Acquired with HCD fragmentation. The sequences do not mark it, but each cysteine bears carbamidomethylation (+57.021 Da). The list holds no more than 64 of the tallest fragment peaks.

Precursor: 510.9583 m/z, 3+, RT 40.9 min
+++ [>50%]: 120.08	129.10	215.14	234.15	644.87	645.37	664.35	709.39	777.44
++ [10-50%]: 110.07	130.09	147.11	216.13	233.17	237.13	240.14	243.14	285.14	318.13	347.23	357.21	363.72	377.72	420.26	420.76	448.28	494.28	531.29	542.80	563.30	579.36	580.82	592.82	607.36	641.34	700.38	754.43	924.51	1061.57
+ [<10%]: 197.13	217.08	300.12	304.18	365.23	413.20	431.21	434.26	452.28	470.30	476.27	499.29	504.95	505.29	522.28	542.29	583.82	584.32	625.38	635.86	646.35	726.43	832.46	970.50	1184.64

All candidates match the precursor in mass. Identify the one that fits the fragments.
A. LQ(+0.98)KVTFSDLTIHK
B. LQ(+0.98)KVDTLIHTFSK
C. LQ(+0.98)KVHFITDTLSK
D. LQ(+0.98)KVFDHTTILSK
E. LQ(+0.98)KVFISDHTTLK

Answer: C
Matching b and y ions: 8 for A, 9 for B, 23 for C, 13 for D and 8 for E.

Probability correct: 99%
Explained peaks: 110.07 (imm(H)), 120.08 (imm(F)), 129.10 (y1-H2O), 130.09 (y1-NH3), 147.11 (y1), 215.14 (a2), 216.13 (y2-H2O), 217.08 (int(TD)), 234.15 (y2), 237.13 (int(VH)), 243.14 (b2), 285.14 (int(HF)), 300.12 (int(TDT-H2O)), 304.18 (b5 2+), 318.13 (int(TDT)), 347.23 (y3), 357.21 (int(Q(+0.98)KV)), 365.23 (int(KVH)), 377.72 (b6 2+), 431.21 (int(ITDT)), 434.26 (b7 2+), 448.28 (y4), 452.28 (b4-H2O), 470.30 (b4), 476.27 (b8-NH3 2+), 504.95 (prec-H2O 3+), 505.29 (prec-NH3 3+), 522.28 (y9-H2O 2+), 531.29 (y9 2+), 542.29 (b9 2+), 542.80 (b9 2+ M+1), 563.30 (y5), 579.36 (a5), 580.82 (y10 2+), 583.82 (b10-H2O 2+), 584.32 (b10-H2O 2+ M+1), 592.82 (b10 2+), 607.36 (b5), 635.86 (y11-H2O 2+), 644.87 (y11 2+), 645.37 (y11 2+ M+1), 646.35 (y6-H2O), 664.35 (y6), 700.38 (y12-H2O 2+), 709.39 (y12 2+), 726.43 (a6), 754.43 (b6), 777.44 (y7), 924.51 (y8), 1061.57 (y9), 1184.64 (b10)